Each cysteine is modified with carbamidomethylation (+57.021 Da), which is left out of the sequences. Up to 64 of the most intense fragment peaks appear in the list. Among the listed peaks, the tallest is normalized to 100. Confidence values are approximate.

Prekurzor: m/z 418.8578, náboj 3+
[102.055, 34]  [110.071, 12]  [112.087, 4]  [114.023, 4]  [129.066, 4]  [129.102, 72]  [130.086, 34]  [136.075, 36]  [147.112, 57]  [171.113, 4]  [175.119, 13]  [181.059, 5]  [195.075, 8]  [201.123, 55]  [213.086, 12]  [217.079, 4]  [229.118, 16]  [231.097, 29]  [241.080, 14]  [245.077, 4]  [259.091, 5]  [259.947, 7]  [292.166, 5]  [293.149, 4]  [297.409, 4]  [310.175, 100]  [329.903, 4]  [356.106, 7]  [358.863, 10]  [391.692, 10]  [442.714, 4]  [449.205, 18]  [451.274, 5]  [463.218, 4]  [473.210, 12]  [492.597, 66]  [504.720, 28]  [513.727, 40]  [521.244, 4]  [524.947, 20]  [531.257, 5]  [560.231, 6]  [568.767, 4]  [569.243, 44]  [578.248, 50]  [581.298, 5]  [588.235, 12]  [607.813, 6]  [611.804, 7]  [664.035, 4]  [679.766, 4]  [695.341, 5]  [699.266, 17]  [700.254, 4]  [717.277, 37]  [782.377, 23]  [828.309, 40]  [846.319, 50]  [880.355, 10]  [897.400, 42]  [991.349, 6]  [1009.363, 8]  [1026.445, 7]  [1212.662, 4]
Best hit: VEEDSNRDYK - 0.99
PTMs: none | Calculated monoisotopic mass: 1253.5524 Da | Bonds covered: 8 of 9 | Species: Homo sapiens | Observed mass: 1253.552 Da | Residues whose order the peaks leave open: R7-D8
Fragment annotation: 102.055: E immonium | 112.087: R-NH3 immonium | 129.102: y1-H2O | 130.086: y1-NH3 | 136.075: Y immonium | 147.112: y1 | 201.123: a2 | 217.079: int. ED-CO | 229.118: b2 | 231.097: int. EE-CO | 241.080: int. EE-H2O | 245.077: int. ED | 259.091: int. EE | 292.166: y2-H2O | 293.149: y2-NH3 | 310.175: y2 | 391.692: y6++ | 449.205: y7++ | 473.210: int. DSNR | 504.720: y8-H2O++ | 513.727: y8++ | 569.243: y9-H2O++ | 578.248: y9++ | 581.298: y4 | 695.341: y5 | 782.377: y6 | 897.400: y7 | 1026.445: y8

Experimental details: Taxonomy: Homo sapiens. Proteolysis was carried out with trypsin. The fragmentation method was HCD.